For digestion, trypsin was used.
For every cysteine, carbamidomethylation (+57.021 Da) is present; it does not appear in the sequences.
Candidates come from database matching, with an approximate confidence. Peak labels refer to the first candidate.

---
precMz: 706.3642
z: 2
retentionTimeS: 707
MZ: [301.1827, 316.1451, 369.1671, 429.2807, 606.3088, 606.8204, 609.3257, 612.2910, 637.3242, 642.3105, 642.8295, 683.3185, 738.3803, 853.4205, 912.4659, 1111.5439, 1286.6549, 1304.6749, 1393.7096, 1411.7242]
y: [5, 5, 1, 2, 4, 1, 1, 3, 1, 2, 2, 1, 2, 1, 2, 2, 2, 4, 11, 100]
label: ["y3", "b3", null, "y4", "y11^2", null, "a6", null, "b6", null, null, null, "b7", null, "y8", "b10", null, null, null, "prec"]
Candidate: SIDIAHTNMKPGK [0.99]
Formula: C60H102N18O19S
Matched intensity: 82%
Bond coverage: 7 of 12
Organism: Homo sapiens
Precursor neutral mass: 1410.714 Da